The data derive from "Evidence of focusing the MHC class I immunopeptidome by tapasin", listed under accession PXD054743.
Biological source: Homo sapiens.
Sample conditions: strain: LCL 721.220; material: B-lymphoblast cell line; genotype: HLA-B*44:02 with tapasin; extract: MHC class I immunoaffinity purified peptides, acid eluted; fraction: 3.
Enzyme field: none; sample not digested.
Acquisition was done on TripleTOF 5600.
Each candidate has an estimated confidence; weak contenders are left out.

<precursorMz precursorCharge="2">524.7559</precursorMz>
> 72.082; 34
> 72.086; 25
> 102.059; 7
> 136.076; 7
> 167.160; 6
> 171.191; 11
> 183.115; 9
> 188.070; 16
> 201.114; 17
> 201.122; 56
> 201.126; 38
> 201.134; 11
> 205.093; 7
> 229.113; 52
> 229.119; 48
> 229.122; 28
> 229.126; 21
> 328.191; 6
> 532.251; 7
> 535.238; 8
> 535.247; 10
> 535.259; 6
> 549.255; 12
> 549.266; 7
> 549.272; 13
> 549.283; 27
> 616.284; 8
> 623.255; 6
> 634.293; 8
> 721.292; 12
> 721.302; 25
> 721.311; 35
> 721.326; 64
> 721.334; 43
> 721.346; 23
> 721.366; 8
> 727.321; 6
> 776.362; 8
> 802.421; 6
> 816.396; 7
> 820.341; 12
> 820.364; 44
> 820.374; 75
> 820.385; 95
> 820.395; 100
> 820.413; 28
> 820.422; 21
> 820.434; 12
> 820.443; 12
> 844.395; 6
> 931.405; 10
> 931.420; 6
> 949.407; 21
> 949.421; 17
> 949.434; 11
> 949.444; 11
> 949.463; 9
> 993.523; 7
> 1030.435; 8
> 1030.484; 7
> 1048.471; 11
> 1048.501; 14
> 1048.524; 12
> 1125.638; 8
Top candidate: VEVGDTRSW, likely; else VEVGDRTSW, unlikely
Different peptides fit this precursor.
Assignments (best match): {"72.082": "imm V", "201.122": "a2", "229.119": "b2", "328.191": "b3", "532.251": "y4-NH3", "549.283": "y4", "721.326": "y6", "820.395": "y7", "931.420": "y8-H2O", "949.434": "y8", "1048.501": "prec"}